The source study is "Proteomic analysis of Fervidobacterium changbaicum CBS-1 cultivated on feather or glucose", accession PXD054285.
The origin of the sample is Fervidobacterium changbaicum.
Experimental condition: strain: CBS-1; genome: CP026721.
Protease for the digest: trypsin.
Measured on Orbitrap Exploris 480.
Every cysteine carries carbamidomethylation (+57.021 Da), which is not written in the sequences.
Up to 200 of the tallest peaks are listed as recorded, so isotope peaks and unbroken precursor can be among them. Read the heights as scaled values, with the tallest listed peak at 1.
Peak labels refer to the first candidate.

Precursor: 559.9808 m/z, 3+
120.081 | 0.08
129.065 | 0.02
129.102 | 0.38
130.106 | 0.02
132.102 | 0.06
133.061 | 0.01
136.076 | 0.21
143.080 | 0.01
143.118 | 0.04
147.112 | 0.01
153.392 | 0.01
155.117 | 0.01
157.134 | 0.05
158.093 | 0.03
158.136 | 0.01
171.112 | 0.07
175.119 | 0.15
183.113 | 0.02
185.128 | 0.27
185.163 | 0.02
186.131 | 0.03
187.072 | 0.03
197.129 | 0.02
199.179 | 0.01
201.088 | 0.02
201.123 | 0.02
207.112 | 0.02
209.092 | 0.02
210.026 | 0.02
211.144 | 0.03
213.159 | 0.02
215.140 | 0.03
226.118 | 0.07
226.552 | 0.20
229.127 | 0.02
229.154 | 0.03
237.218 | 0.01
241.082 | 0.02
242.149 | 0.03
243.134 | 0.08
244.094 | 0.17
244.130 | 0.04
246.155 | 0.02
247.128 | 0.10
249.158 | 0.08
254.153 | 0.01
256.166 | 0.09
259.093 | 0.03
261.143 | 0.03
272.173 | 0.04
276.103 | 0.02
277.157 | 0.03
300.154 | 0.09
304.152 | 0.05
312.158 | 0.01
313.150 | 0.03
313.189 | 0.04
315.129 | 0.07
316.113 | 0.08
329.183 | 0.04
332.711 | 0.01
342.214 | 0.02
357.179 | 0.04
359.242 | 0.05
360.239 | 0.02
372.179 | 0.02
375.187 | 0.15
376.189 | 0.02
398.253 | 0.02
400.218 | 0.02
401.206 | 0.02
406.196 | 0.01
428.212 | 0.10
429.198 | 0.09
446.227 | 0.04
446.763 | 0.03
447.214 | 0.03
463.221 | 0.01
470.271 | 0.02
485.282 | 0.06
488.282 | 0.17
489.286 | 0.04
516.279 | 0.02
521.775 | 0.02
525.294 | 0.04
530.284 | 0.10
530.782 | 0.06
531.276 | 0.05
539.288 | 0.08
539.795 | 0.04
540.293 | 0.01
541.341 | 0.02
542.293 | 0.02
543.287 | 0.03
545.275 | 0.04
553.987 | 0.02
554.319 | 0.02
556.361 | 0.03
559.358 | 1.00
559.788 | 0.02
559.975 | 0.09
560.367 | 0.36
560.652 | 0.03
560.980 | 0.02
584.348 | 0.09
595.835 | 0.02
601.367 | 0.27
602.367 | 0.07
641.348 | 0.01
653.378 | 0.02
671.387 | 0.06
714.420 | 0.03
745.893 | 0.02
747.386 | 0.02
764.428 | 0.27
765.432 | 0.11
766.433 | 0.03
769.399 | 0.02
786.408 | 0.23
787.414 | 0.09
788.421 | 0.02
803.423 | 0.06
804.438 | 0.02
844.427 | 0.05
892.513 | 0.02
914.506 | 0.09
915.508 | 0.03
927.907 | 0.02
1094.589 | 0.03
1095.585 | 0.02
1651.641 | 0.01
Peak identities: y1 +R at 175.119; y2 +A at 246.155; y3 +L at 359.242; y4 +E at 488.282; y5 +I at 601.367; y6 +Y at 764.428; y7 +K at 892.513; y7^2+ at 446.763; y9 +SD at 1094.589; b3 +RLQ at 398.253; b4 +S at 485.282; b5 +V at 584.348; b6 +S at 671.387; b7 +D at 786.408; b8 +K at 914.506; b9^2+ +Y at 539.288; b10^2+ +I at 595.835; y1-NH3 at 158.093; y2-NH3 at 229.127; y3-NH3 at 342.214; y4-H2O at 470.271; b6-H2O at 653.378; b7-NH3 at 769.399; b9-H2O^2+ at 530.284; parent-H2O^3+ at 553.987; internal LQS at 329.183; internal YIE at 406.196; imm(Y) at 136.076; y4 iso1 at 489.286; b9-H2O^2+ iso1 at 530.782; parent-H2O^3+ iso1 at 554.319; y5 iso1 at 602.367; y6 iso1 at 765.432; y6 iso2 at 766.433; b7 iso1 at 787.414; b7 iso2 at 788.421; b8 iso1 at 915.508; y9 iso1 at 1095.585
Match: RLQSVSDKYIELAR (confidence 0.99)
Chemical formula: C73H124N22O23 | Theoretical neutral mass: 1676.9210 Da | Precursor mass error: -0.2 ppm | Backbone bonds with an ion: 11 of 13 | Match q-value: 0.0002 | Taxon: Fervidobacterium changbaicum | Measured neutral mass: 1676.921 Da